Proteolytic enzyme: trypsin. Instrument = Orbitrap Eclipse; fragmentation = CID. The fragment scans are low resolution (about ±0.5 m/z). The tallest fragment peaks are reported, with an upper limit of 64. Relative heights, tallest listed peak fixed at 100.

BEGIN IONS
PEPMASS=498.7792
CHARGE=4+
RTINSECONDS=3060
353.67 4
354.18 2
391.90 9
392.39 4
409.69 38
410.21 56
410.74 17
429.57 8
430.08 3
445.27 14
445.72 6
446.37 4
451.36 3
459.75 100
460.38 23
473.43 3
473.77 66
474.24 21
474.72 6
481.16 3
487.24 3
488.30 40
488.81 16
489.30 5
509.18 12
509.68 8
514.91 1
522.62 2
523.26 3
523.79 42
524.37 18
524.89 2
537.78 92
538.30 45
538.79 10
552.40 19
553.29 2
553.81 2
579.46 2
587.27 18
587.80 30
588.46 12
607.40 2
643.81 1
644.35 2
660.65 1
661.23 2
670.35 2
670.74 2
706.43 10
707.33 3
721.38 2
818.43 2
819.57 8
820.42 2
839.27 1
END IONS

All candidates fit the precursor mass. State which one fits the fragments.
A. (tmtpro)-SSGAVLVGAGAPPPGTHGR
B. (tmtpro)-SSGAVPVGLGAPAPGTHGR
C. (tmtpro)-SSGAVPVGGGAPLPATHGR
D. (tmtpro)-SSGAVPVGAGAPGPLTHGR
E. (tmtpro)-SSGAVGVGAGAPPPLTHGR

Answer A: (tmtpro)-SSGAVLVGAGAPPPGTHGR. Number of matched b and y ions: 15 for A, 6 for B, 7 for C, 5 for D and 8 for E.

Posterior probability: 99%
Peak assignments: 818.43 is y8, 409.69 is y8++, 445.27 is y9++, 473.77 is y10++, 509.68 is y11++, 537.78 is y12++, 587.27 is y13++, 392.39 is b1, 607.40 is b4, 706.43 is b5, 819.57 is b6, 523.79 is b9++, 552.40 is b10++, 451.36 is a2, 707.33 is b5 M+1, 820.42 is b6 M+1